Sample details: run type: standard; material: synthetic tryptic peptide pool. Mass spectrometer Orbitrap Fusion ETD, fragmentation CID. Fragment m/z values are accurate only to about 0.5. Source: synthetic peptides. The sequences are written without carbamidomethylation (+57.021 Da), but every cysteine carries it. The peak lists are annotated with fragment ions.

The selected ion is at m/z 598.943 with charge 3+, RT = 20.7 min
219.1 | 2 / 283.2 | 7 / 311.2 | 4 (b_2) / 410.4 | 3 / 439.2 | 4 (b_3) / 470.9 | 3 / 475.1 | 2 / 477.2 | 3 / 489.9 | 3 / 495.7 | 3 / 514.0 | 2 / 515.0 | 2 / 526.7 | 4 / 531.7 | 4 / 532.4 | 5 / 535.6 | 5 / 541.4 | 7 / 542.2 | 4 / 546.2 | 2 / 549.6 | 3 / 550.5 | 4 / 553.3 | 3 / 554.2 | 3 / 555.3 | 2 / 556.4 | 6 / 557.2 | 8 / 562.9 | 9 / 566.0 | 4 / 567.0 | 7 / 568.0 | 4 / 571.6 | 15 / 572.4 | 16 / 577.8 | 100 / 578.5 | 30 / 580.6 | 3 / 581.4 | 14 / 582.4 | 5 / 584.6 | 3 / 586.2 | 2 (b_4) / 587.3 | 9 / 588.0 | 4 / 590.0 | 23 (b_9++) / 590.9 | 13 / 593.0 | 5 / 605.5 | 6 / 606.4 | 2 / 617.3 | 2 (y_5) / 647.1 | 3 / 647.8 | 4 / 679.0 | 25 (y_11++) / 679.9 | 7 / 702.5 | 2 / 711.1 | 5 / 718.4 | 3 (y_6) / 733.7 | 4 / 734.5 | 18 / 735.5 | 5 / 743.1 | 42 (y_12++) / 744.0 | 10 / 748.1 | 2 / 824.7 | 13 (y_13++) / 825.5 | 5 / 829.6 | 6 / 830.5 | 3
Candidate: M[+15.9949]YQM[+15.9949]FNETTSQVRK
Probability correct: 0.99
Calculated mass: 1793.8077 Da
Intensity explained: 22%
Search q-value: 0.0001
Order not fixed by the main ion series: F5-T8, S10-K14